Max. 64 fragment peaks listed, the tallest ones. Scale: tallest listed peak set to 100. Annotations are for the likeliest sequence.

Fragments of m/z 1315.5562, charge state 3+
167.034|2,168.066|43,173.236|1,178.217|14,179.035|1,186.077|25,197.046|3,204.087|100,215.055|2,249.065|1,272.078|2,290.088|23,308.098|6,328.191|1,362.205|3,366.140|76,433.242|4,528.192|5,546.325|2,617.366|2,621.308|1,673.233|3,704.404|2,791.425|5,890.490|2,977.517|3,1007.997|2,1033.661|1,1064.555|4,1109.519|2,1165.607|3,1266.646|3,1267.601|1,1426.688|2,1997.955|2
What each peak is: [(168.066, "HexNAc-2H2O oxonium"), (186.077, "HexNAc-H2O oxonium"), (204.087, "HexNAc oxonium"), (290.088, "NeuGc-H2O oxonium"), (308.098, "NeuGc oxonium"), (328.191, "b3"), (362.205, "y3"), (366.140, "HexHexNAc oxonium"), (433.242, "y4"), (528.192, "Hex2HexNAc oxonium"), (546.325, "y5"), (617.366, "y6"), (704.404, "y7"), (791.425, "y8"), (890.490, "y9"), (977.517, "y10"), (1007.997, "Y0++"), (1064.555, "y11"), (1109.519, "Y1++"), (1165.607, "y12"), (1266.646, "y13"), (1426.688, "y14")]
Putative IDs: {"VIDFN(+1929.67)C(+57.02)TTSSVSSALANTK": "90%"}
Formula: C157H258N28O86S; Calculated monoisotopic mass: 3943.6397 Da; Precursor error: +1.8 ppm; Bond coverage: 13 of 18; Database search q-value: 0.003; Taxon: Macaca mulatta; Measured neutral mass: 3943.647 Da; Stretches of unproven order: V1-D3, F4-N5, N17-K19

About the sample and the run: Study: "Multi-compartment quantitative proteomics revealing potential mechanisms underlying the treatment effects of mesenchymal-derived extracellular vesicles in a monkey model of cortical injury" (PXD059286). The sample originates from Macaca mulatta. Aged female rhesus monkeys received a cortical injury to the hand area of primary motor cortex and were given intravenous vehicle (PBS) or mesenchymal stromal cell-derived extracellular vesicles; brain tissue, CSF and plasma proteomes were profiled over time. These runs are depleted plasma collected 14 days after injury, before the second infusion, from six monkeys. Enzyme: trypsin. The instrument was Orbitrap Fusion Lumos, and the fragmentation method was HCD.